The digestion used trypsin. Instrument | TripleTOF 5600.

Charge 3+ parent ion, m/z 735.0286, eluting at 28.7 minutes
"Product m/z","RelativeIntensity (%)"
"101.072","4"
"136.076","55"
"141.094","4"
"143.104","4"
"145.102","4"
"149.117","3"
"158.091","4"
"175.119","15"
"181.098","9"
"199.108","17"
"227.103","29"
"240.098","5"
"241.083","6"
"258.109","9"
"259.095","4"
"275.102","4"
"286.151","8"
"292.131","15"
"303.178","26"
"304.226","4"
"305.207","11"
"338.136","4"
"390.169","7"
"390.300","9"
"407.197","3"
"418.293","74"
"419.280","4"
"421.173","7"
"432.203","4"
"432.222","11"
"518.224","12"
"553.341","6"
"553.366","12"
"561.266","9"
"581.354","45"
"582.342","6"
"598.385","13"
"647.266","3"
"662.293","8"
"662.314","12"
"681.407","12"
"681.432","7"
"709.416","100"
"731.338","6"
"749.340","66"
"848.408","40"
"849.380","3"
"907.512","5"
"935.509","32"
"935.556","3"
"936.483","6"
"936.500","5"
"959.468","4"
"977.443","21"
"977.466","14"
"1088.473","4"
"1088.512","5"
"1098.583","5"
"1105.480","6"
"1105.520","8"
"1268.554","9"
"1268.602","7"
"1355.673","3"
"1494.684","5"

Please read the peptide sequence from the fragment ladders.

The precursor appears at m/z 735.0286 with charge 3+; its neutral mass is 2202.064 Da.

Stepping through the y ions from the C-terminus, beginning from water plus a proton (19.018):
y1 175.119: +156.101 = R
y2 303.178: +128.059 = Q
y3 432.222: +129.044 = E
y4 561.266: +129.044 = E
y5 662.314: +101.048 = T
y6 749.340: +87.026 = S
y7 848.408: +99.068 = V
y8 977.443: +129.035 = E
y9 1105.520: +128.077 = Q
y ion 1494.684: +389.164 = a stretch of undetermined residues
Remainder from the last y ion to MH+: 708.39 = a stretch of undetermined residues

b ladder, starting at 1.007 for a proton, read from the N-terminus:
b1 418.293: +417.286 = L/I with the terminal +304.21
b2 581.354: +163.061 = Y
b3 709.416: +128.062 = Q
b5 935.509: +226.093 = possibly E + P (order not shown)
b6 1098.583: +163.074 = Y
b8 1355.673: +257.090 = possibly C(+57.02) + P, or E + Q (order not shown)

These singly charged ions give only part of the sequence: [+304.2054]-LYQ<gap 226.093>YQEVSTEEQR. Leu and Ile weigh the same, so both are written L.

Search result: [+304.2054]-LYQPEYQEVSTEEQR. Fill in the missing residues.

The gap of 226.093 is PE, calculated 226.095.
Total: 2202.075 Da calculated, 2202.064 Da from the precursor.

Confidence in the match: near certain, 99%
Identified fragments: 175.119 is y1, 303.178 is y2, 432.222 is y3, 561.266 is y4, 662.314 is y5, 749.340 is y6, 848.408 is y7, 977.443 is y8, 1105.520 is y9, 1268.554 is y10, 1494.684 is y12, 418.293 is b1, 581.354 is b2, 709.416 is b3, 935.509 is b5, 1098.583 is b6, 1355.673 is b8, 158.091 is y1-NH3, 286.151 is y2-NH3, 731.338 is y6-H2O, 1088.473 is y9-NH3, 390.300 is a1, 553.366 is a2, 681.432 is a3, 907.512 is a5, 199.108 is internal-PE-CO, 227.103 is internal-PE, 240.098 is internal-QE-H2O, 258.109 is internal-QE, 292.131 is internal-YQ, 421.173 is internal-EYQ, 518.224 is internal-YQPE, 647.266 is internal-PEYQE, 101.072 is immonium Q, 136.076 is immonium Y